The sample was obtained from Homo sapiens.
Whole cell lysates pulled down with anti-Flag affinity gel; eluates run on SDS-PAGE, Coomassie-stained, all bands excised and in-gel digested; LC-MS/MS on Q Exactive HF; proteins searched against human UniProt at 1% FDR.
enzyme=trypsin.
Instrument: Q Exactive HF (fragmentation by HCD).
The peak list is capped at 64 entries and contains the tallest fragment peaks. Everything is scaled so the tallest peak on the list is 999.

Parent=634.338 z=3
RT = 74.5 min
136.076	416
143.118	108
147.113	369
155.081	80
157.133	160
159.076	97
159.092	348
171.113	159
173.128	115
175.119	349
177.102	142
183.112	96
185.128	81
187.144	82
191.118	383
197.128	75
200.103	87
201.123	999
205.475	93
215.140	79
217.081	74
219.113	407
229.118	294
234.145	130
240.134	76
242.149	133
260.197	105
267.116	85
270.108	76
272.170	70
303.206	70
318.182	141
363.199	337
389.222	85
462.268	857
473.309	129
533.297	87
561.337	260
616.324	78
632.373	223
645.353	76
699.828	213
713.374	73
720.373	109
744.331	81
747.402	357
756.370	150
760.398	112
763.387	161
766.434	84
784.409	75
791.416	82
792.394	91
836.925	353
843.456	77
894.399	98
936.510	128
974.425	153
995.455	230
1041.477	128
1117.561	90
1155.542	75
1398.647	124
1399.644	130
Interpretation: AGLLTEQAPGDTLTAVESK, 90%
PTMs: none; Molecular formula: C81H137N21O31; Explained intensity: 9%; Cleavages seen: 6 of 18; Source protein: Vacuolar protein sorting-associated protein 33B (VPS33B, Q9H267); Species: Homo sapiens; Neutral mass: 1899.992 Da
Peak assignments: 147.113 = y1; 234.145 = y2; 242.149 = b3; 533.297 = y5; 616.324 = y6-H2O; 713.374 = b7; 784.409 = b8; 1117.561 = y11